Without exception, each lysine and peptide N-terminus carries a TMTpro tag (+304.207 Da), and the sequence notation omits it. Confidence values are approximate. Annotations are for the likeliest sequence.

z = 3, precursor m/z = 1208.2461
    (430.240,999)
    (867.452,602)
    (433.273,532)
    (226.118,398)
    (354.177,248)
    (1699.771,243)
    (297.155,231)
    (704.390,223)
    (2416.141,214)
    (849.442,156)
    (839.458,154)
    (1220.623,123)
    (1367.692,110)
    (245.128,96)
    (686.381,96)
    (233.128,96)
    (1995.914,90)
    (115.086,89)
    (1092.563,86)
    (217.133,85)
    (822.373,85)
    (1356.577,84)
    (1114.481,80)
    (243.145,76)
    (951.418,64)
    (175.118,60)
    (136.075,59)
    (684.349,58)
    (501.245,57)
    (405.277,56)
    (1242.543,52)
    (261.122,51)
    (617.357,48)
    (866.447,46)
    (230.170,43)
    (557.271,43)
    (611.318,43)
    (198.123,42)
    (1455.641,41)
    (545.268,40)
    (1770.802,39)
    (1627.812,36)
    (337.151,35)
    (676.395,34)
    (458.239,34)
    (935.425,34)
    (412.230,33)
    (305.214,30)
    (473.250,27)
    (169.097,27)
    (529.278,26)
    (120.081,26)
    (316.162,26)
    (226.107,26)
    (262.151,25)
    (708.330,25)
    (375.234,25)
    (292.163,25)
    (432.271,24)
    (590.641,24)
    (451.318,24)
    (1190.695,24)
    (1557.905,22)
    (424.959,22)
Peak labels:
175.118  y1
262.151  y2
430.240  y4
545.268  y5
708.330  y6
822.373  y7
951.418  y8
1114.481  y9
1242.543  y10
1356.577  y11
1455.641  y12
1699.771  y14
1770.802  y15
1995.914  y17
433.273  b1
617.357  b3
704.390  b4
867.452  b5
1092.563  b7
1220.623  b8
1367.692  b9
1627.812  b11
245.128  y2-NH3
316.162  y3-NH3
412.230  y4-H2O
686.381  b4-H2O
849.442  b5-H2O
405.277  a1
676.395  a4
839.458  a5
169.097  int(AP)
198.123  int(PQ-CO)
226.118  int(PQ)
233.128  int(YP-CO)
261.122  int(YP)
297.155  int(PQA)
354.177  int(PQQ)
458.239  int(PFVN)
501.245  int(PQQF)
557.271  int(PYPQA)
120.081  imm. F
136.075  imm. Y
305.214  cleaved tag
Peptide call: QPSSYPQQFPYPQAPFVNQYENYDPASR
Estimated probability: 0.99
Formula: C160[13C]7H233N39[15N]2O50; Calculated mass: 3621.7126 Da; Share of listed intensity explained: 85%; Cleavages seen: 21 of 27; Protein: protein-lysine 6-oxidase (Loxl1, A0A0R4J0Q4); Protein positions: 170-197; Species: Mus musculus; Measured neutral mass: 3621.716 Da

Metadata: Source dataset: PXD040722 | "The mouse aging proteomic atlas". The material is from Mus musculus. The sample: strain: C57BL/6J; genotype: wild type; mixed in run: ages 6, 15, 24 and 30 months. Protease: trypsin. The spectra were recorded on Orbitrap Fusion Lumos.